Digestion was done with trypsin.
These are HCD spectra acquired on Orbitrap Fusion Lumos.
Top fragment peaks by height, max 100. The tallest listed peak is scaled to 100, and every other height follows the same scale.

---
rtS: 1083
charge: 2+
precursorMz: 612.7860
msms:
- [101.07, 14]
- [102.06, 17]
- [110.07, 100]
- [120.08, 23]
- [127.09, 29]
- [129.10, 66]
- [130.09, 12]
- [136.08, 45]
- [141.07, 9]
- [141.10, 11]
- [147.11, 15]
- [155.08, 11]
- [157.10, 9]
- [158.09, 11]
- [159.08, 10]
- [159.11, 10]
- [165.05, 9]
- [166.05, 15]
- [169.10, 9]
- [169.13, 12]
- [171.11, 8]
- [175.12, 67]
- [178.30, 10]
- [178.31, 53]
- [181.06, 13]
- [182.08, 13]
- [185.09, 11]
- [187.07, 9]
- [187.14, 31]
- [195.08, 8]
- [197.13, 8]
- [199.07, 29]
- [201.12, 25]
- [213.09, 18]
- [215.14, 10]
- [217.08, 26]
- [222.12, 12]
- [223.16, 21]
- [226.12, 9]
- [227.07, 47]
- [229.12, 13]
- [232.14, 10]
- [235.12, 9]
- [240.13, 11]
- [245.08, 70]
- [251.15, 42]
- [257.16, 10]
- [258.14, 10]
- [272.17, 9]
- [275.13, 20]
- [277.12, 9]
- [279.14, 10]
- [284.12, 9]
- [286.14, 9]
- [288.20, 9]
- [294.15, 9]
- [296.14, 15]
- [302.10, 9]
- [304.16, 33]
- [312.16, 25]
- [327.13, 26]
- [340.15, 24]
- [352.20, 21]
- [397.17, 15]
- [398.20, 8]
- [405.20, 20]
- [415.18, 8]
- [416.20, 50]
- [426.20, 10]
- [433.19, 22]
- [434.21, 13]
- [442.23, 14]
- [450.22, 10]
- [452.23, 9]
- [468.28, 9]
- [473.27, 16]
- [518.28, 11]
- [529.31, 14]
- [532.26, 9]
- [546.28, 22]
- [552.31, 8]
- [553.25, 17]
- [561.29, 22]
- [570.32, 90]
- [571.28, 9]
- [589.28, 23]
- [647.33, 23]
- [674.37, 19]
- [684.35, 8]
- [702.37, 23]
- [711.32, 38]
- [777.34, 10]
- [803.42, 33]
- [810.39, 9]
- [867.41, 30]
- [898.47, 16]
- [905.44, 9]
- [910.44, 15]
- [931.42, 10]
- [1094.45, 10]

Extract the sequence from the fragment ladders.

Neutral precursor mass: 1223.557 Da, from m/z 612.7860 at charge 2+.

y series, reading in from the C-terminus, initial value water plus a proton (19.018):
y1 166.05: +147.03 = M(+15.99)
y2 279.14: +113.09 = L/I
y3 416.20: +137.06 = H
y4 553.25: +137.05 = H
y6 711.32: +158.07 = maybe A + S, or G + T; order not shown
y7 810.39: +99.07 = V
y8 867.41: +57.02 = G
From: last y ion; to: whole peptide (MH+); difference: 357.15 = a gap, not read here

b ladder as read from the N-terminus, with a proton (1.007) as the base:
b2 245.08: +244.07 = maybe D + E, or M(+15.99) + P; order not shown
b4 415.18: +170.10 = maybe A + V, or G + L/I; order not shown
b(n) 571.28: +156.10 = maybe R, or G + V; order not shown

b 245.08 plus y 867.41 differs from the neutral mass plus two protons by 113.08 = L/I
b 571.28 plus y 711.32 differs from the neutral mass plus two protons by 57.03 = G
b 571.28 plus y 553.25 differs from the neutral mass plus two protons by 101.04 = T

Together the steps give [244.07 Da]LGVGTHHLM[Oxidation], with each open stretch written as its mass. Read L as L or I.

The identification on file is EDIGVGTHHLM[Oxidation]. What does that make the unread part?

ED accounts for the 244.07 gap (calc. 244.070).
Its calculated mass is 1223.560 Da, and the precursor gives 1223.557.

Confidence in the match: almost certain, 99%
Fragment matches:
102.06  a1
110.07  imm H
166.05  y1
215.14  y2-CH4SO
217.08  a2
227.07  b2-H2O
240.13  int. VGT-H2O
245.08  b2
258.14  int. VGT
279.14  y2
286.14  int. DIG
296.14  int. GTH
340.15  b3-H2O
352.20  y3-CH4SO
397.17  b4-H2O
415.18  b4
416.20  y3
433.19  int. GTHH
434.21  y8++
553.25  y4
571.28  b6
647.33  y6-CH4SO
711.32  y6
803.42  y8-CH4SO
810.39  y7
867.41  y8